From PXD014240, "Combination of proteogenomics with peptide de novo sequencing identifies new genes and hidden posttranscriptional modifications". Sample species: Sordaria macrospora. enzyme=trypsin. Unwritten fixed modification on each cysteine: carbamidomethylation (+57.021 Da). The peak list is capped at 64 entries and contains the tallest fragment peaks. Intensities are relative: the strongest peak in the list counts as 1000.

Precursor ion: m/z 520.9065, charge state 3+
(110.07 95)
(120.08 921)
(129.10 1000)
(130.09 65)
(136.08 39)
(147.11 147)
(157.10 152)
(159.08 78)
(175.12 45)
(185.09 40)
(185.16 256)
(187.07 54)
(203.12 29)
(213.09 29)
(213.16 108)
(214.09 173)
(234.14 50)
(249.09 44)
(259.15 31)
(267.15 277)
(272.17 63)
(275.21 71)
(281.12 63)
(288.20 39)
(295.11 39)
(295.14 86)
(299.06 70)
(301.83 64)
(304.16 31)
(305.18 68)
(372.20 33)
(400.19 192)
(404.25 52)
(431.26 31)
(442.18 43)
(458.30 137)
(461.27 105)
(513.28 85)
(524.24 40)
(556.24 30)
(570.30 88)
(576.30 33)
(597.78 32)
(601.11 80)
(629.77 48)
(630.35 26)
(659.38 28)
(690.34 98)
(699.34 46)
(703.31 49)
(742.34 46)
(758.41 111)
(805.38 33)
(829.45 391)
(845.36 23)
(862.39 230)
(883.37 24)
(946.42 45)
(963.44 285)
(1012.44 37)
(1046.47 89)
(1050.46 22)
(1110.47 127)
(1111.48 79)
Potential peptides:
  GVFFM[Oxidation]TGDNDGEKK, firm
Modifications: oxidation on M5
Elemental formula: C67H101N17O24S
Calculated mass: 1559.6926 Da
Matched intensity: 59%
Cleavages seen: 12 of 13
From protein: Ribokinase (SMACR_01807, A0A8S9A899)
Location: 250-263
Measured neutral mass: 1559.698 Da
Annotated peaks: {"imm F": 120.08, "a2": 129.10, "y1-NH3": 130.09, "y1": 147.11, "b2": 157.10, "internal-TG": 159.08, "internal-GE": 187.07, "internal-M[Oxidation]T": 249.09, "internal-FF-CO": 267.15, "y2": 275.21, "internal-FM[Oxidation]": 295.11, "internal-FF": 295.14, "b3": 304.16, "y3": 404.25, "internal-FFM[Oxidation]": 442.18, "y4": 461.27, "y5": 576.30, "y6": 690.34, "y7": 805.38, "y8-NH3": 845.36, "y8": 862.39, "y9-NH3": 946.42, "y9": 963.44, "y10-CH4SO": 1046.47, "y10": 1110.47}